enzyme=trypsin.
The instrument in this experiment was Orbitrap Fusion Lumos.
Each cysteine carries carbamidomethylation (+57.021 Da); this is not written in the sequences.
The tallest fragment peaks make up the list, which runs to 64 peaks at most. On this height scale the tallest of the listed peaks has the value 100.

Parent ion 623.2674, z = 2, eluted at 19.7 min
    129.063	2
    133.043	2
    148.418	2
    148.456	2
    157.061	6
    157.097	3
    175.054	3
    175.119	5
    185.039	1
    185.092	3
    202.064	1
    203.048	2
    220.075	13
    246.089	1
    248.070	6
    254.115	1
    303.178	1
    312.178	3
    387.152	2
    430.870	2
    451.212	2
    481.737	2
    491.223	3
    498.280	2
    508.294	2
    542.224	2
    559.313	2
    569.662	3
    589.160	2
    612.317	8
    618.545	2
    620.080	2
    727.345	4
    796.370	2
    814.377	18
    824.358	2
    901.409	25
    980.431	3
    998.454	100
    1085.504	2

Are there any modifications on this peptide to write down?
No modification to report.

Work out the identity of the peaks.
y1+ +R 175.119, y2+ +H 312.178, y4+ +SV 498.280, y5+ +N 612.317, y6+ +D 727.345, y7+ +S 814.377, y8+ +S 901.409, y8++ 451.212, y9+ +P 998.454, y10+ +S 1085.504, b2+ +CS 248.070, y7-H2O+ 796.370, y9-NH3++ 491.223, a1+ 133.043, a2+ 220.075, internal-SP-CO 157.097, internal-SP 185.092, internal-PSSD 387.152

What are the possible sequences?
1. CSPSSDNSVHR [high]